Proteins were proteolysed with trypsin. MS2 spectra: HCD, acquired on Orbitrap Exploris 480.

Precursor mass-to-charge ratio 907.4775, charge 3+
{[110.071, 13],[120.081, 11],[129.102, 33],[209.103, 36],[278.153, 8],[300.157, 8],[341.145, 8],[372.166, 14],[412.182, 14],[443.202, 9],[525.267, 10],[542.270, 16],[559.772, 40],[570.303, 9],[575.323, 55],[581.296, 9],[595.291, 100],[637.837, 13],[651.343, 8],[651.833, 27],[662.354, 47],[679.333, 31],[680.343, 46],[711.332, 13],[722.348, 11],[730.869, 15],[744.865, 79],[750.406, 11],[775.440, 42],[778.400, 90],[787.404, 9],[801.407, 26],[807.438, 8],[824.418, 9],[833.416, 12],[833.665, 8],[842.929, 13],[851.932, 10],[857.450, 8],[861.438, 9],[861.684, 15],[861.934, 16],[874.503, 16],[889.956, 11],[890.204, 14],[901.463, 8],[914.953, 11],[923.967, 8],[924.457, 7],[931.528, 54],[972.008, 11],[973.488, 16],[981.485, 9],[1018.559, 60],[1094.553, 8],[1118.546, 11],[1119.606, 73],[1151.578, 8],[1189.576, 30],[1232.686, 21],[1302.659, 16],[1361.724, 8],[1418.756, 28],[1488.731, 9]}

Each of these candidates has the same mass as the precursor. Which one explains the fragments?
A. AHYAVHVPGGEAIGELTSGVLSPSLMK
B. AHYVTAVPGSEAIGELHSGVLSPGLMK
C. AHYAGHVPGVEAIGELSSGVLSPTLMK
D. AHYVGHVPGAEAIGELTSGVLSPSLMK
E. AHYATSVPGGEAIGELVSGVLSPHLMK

Candidate A: AHYAVHVPGGEAIGELTSGVLSPSLMK. Per candidate, the matched b and y ions number 30 for A, 3 for B, 19 for C, 27 for D and 4 for E.

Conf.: confident
Fragment annotation:
* 278.153 = y2
* 575.323 = y5
* 662.354 = y6
* 775.440 = y7
* 874.503 = y8
* 931.528 = y9
* 1018.559 = y10
* 1119.606 = y11
* 1232.686 = y12
* 1361.724 = y13
* 1418.756 = y14
* 972.008 = y20++
* 209.103 = b2
* 372.166 = b3
* 443.202 = b4
* 542.270 = b5
* 679.333 = b6
* 778.400 = b7
* 1118.546 = b11
* 559.772 = b11++
* 1189.576 = b12
* 595.291 = b12++
* 1302.659 = b13
* 651.833 = b13++
* 680.343 = b14++
* 1488.731 = b15
* 744.865 = b15++
* 801.407 = b16++
* 851.932 = b17++
* 973.488 = b20++
* 129.102 = y1-H2O
* 842.929 = b17-H2O++
* 914.953 = b19-H2O++
* 750.406 = a7
* 901.463 = precursor-H2O+++
* 300.157 = int(IGE)
* 341.145 = int(PGGE)
* 412.182 = int(PGGEA)
* 525.267 = int(PGGEAI)
* 110.071 = imm(H)